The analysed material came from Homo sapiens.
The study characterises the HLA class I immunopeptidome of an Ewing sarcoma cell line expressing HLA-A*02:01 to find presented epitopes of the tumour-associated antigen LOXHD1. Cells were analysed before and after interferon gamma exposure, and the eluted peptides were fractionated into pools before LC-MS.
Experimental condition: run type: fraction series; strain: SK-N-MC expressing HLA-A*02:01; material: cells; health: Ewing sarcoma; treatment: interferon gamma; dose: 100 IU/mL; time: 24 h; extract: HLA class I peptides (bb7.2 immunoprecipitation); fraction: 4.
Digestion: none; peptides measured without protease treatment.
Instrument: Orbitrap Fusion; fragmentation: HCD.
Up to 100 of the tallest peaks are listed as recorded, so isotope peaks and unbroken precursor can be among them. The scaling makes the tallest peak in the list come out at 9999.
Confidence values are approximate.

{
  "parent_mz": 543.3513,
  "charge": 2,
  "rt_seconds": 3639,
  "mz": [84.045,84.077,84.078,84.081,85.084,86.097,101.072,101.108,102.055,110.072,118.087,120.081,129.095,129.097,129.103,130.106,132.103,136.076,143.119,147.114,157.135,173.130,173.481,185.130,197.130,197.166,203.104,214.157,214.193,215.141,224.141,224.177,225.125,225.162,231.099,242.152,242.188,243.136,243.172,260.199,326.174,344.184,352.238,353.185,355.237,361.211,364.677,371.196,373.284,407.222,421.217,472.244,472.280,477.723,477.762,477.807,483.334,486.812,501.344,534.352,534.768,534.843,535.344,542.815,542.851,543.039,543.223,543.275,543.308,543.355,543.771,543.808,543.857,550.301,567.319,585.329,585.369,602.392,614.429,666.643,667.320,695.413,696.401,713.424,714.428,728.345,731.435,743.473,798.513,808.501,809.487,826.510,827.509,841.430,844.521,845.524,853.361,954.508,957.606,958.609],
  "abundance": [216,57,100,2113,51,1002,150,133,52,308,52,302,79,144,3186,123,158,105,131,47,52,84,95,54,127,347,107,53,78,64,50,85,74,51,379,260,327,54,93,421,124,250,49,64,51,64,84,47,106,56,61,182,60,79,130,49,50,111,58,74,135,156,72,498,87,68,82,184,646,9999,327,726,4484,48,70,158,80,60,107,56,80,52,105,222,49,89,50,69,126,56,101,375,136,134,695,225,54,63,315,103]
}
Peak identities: 132.103 is y1 +L; 260.199 is y2 +K; 373.284 is y3 +L; 501.344 is y4 +Q; 614.429 is y5 +L; 743.473 is y6 +E; 844.521 is y7 +T; 957.606 is y8 +I; 242.188 is b2 +KI; 472.280 is b4 +TE; 585.369 is b5 +L; 713.424 is b6 +Q; 826.510 is b7 +L; 477.807 is b8++ +K; 243.172 is y2-NH3; 483.334 is y4-H2O; 224.177 is b2-H2O; 225.162 is b2-NH3; 695.413 is b6-H2O; 696.401 is b6-NH3; 808.501 is b7-H2O; 809.487 is b7-NH3; 101.108 is a1; 214.193 is a2; 798.513 is a7; 534.352 is precursor-H2O++; 534.843 is precursor-NH3++; 543.355 is precursor++; 326.174 is int(ITE-H2O); 344.184 is int(ITE); 353.185 is int(ELQ-H2O); 355.237 is int(LQL); 371.196 is int(ELQ); 472.244 is int(TELQ); 84.045 is imm. E-H2O; 84.081 is imm. K-NH3; 86.097 is imm. L/I; 101.072 is imm. Q; 102.055 is imm. E; 85.084 is imm. K-NH3 isotope; 535.344 is precursor-NH3++ isotope; 543.857 is precursor++ isotope; 714.428 is b6 isotope; 827.509 is b7 isotope; 845.524 is y7 isotope; 958.609 is y8 isotope
Sequence: KITELQLKL
Estimated confidence: 0.99
Modifications: none | Calculated monoisotopic mass: 1084.6856 Da | Precursor error: +2.3 ppm | Order not fixed by the main ion series: none